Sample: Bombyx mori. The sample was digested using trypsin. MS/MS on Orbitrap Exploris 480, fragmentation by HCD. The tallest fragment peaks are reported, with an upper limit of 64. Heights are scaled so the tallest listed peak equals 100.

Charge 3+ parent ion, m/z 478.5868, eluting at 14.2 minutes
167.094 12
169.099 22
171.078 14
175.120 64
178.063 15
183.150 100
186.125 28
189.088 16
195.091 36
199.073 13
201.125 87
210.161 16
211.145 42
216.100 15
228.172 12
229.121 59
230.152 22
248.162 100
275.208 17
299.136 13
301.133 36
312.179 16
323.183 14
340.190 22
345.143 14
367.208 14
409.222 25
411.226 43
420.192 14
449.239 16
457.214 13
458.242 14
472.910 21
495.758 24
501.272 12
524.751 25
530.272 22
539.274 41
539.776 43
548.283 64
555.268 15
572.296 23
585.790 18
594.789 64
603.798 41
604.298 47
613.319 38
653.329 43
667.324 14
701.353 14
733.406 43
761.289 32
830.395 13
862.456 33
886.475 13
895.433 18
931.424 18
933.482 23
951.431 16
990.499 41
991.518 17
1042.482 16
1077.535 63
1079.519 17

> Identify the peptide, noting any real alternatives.
1. KVESGAEK[+57.0215]HYTK 0.90

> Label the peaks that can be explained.
248.162 = y2 | 411.226 = y3 | 548.283 = y4 | 733.406 = y5 | 367.208 = y5 2+ | 862.456 = y6 | 933.482 = y7 | 990.499 = y8 | 495.758 = y8 2+ | 1077.535 = y9 | 539.274 = y9 2+ | 603.798 = y10 2+ | 653.329 = y11 2+ | 228.172 = b2 | 501.272 = b5 | 572.296 = b6 | 701.353 = b7 | 886.475 = b8 | 230.152 = y2-H2O | 530.272 = y4-H2O | 458.242 = y7-H2O 2+ | 594.789 = y10-H2O 2+ | 210.161 = b2-H2O | 211.145 = b2-NH3 | 340.190 = b3-NH3 | 555.268 = b6-NH3 | 472.910 = parent-NH3 3+ | 201.125 = int. VE-CO | 216.100 = int. SGA | 229.121 = int. VE | 301.133 = int. HY | 323.183 = int. K[+57.0215]H | 345.143 = int. ESGA | 539.776 = y9 2+ isotope | 604.298 = y10 2+ isotope

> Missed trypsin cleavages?
Number missed: 1, directly after K1.

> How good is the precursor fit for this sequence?
That is an error of +5.2 ppm, since the calculated m/z is 478.5843.

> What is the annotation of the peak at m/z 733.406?
m/z: 733.406 | Ion: y5 | Description: the last 5 residues (KHYTK), charge 1+

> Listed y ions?
y2, y3, y4, y5, y6, y7, y8, y9, y10 and y11.